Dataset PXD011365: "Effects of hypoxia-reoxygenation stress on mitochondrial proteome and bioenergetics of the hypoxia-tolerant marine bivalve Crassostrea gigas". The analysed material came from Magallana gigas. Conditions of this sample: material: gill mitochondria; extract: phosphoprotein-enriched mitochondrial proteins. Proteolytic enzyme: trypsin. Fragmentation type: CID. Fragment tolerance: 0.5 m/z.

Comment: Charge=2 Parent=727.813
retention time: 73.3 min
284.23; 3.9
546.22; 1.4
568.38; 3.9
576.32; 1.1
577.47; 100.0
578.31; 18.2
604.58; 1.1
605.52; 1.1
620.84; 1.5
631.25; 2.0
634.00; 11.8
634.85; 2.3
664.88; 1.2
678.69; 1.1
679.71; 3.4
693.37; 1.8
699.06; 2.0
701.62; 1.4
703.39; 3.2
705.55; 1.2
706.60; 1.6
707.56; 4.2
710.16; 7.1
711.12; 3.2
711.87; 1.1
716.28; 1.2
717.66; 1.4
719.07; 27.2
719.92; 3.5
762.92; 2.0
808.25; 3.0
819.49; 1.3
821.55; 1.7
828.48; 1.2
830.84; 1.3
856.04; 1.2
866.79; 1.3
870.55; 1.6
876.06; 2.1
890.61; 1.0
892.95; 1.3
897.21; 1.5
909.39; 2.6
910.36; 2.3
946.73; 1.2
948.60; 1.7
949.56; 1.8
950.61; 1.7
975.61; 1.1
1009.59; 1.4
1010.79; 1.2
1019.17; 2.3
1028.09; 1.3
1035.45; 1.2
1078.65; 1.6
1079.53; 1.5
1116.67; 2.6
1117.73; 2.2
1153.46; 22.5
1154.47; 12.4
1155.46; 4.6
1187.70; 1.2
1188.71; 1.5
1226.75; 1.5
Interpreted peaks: 284.23 b3-H2O | 568.38 y9-H2O 2+ | 577.47 y9 2+ | 634.00 y10 2+ | 719.07 precursor-H2O 2+ | 808.25 y6 | 909.39 y7 | 1153.46 y9 | 1154.47 y9 iso1
Rank 1: TSIPFTDDC[Carbamidomethyl]QDR
How sure: 99%
Runners-up: none
Monoisotopic mass: 1453.6144 Da | Bonds covered: 4 of 11 | Precursor neutral mass: 1453.611 Da